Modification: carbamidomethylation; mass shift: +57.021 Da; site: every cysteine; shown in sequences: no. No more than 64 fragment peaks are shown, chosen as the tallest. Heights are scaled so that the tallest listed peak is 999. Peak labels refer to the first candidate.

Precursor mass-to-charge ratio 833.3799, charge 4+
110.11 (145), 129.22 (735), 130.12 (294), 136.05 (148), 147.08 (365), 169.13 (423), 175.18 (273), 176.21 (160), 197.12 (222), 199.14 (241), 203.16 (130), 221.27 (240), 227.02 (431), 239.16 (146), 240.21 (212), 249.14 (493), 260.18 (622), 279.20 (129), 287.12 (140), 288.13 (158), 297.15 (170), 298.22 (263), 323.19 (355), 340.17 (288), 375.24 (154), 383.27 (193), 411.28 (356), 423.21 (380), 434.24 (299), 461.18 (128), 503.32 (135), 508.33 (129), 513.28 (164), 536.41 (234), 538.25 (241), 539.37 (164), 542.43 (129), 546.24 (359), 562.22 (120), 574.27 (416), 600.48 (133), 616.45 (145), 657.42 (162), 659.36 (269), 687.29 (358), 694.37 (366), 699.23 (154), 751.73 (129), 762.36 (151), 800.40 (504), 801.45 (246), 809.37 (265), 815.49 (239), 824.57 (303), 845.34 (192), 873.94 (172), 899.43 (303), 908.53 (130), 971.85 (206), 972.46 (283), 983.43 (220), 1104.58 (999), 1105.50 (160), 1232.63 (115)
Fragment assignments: 175.18 -> y1, 383.27 -> y3, 699.23 -> y6, 800.40 -> y7, 899.43 -> y8, 600.48 -> y10 2+, 809.37 -> y14 2+, 873.94 -> y15 2+, 971.85 -> y17 2+, 203.16 -> b2, 461.18 -> b4, 110.11 -> imm. H, 136.05 -> imm. Y, 801.45 -> y7 isotope
Peptide call: MAEENKWTATPEPVEDTSDYHVTTSQHAR, 90%
PTMs: none
Chemical formula: C141H212N40O52S
Monoisotopic mass: 3329.4895 Da
Precursor mass error: +0.3 ppm
Matched intensity: 18%
Bonds covered: 11 of 28
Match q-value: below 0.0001
Observed mass: 3329.490 Da
Order not fixed by the main ion series: M1-A2, N5-E12, P13-V14, D16-D19, Y20-H21, T24-Q26, H27-A28

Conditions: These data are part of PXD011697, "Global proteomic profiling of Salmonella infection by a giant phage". The sample was sourced from Salmonella phage SPN3US. Conditions of this sample: material: cells; medium: M9CA medium with glucose. Cleaved with trypsin. The mass spectrometer was Orbitrap Fusion Lumos. Low-resolution MS/MS; allow 0.5 m/z on fragment masses.